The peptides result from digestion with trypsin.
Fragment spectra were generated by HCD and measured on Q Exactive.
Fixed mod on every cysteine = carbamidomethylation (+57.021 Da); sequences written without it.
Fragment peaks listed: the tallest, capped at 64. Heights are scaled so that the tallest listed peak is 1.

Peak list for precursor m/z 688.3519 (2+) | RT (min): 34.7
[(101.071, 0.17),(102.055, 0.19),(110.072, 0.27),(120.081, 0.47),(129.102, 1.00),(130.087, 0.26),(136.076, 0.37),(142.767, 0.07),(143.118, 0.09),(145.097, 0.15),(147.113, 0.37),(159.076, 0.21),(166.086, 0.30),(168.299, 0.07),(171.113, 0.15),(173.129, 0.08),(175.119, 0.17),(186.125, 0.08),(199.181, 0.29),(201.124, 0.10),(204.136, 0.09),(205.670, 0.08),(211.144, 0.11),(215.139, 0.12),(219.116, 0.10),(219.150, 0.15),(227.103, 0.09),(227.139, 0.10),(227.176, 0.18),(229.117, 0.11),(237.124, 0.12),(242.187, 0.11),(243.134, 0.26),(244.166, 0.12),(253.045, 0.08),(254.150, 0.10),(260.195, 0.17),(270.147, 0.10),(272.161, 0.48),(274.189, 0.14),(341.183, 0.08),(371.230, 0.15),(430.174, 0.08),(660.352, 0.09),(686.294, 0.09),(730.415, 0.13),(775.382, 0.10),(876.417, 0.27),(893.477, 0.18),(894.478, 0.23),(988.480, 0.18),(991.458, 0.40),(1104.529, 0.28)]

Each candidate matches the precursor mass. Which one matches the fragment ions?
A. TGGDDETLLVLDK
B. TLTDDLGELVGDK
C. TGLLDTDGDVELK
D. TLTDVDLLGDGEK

C, that is, TGLLDTDGDVELK.

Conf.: 99%
Interpreted peaks:
102.055: imm. E
129.102: y1-H2O
130.087: y1-NH3
147.113: y1
159.076: b2
242.187: y2-H2O
244.166: a3
254.150: b3-H2O
260.195: y2
272.161: b3
371.230: y3-H2O
660.352: y6
775.382: y7
876.417: y8
991.458: y9
1104.529: y10